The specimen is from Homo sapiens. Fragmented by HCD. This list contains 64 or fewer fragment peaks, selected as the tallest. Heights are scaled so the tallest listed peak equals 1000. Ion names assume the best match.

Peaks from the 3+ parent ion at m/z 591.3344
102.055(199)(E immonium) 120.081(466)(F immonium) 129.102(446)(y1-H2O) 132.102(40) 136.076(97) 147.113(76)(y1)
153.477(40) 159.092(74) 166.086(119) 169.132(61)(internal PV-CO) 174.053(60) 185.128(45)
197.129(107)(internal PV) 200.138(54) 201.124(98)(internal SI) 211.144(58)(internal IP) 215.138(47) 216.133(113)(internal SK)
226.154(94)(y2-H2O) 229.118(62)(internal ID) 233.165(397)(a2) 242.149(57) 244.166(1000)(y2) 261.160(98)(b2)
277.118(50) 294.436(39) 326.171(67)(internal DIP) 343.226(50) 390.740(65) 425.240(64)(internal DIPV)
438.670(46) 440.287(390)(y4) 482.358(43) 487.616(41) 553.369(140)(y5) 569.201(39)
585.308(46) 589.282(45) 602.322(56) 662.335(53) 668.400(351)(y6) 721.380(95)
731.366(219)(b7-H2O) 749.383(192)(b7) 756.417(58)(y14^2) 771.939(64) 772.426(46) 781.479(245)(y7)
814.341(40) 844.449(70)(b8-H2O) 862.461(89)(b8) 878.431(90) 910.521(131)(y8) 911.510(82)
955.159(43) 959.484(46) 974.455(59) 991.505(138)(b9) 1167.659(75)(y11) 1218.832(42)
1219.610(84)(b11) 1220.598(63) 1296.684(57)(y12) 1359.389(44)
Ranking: {"LFSKEGSIEIDIPVPK": "99%"}
Modified residues: none; Precursor neutral mass: 1770.981 Da